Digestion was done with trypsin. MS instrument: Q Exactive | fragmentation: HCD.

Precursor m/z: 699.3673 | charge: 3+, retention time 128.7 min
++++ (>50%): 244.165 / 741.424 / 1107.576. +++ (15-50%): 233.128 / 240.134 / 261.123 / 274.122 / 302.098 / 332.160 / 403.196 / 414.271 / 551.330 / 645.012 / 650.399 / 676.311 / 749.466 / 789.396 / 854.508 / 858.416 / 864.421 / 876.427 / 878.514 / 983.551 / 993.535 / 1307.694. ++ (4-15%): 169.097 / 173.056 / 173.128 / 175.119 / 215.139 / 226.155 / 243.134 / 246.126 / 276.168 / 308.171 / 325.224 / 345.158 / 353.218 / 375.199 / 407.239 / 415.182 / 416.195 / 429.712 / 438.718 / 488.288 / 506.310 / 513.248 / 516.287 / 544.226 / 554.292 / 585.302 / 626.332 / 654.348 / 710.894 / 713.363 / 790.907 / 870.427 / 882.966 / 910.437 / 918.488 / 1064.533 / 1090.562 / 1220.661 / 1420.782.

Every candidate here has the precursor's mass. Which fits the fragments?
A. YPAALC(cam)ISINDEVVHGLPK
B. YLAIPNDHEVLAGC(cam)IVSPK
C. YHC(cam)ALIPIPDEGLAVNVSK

A, which is YPAALC(cam)ISINDEVVHGLPK. A count of matched b and y ions gives 25 for A, 1 for B and 0 for C.

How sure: fairly confident, 95%
Alternative assignments: PYAALC(cam)ISINDEVVHGLPK - doubtful, 5%
Assignments, assuming the first: y2 at 244.165, y4 at 414.271, y5 at 551.330, y5++ at 276.168, y6 at 650.399, y7 at 749.466, y8 at 878.514, y9 at 993.535, y10 at 1107.576, y10++ at 554.292, y11 at 1220.661, y12 at 1307.694, y12++ at 654.348, y13 at 1420.782, y13++ at 710.894, y14++ at 790.907, y16++ at 882.966, y17++ at 918.488, y18+++ at 645.012, b2 at 261.123, b3 at 332.160, b4 at 403.196, b6 at 676.311, b7 at 789.396, b8 at 876.427, b16++ at 870.427, y2-H2O at 226.155, b8-H2O at 858.416, a2 at 233.128, int. PA at 169.097, int. PAA at 240.134, int. LC(cam)-CO at 246.126, int. LC(cam) at 274.122, int. HGL at 308.171, int. ALC(cam) at 345.158, int. PAAL at 353.218, int. VHGL at 407.239, int. AALC(cam) at 416.195, int. PAALC(cam) at 513.248, int. PAALC(cam)I at 626.332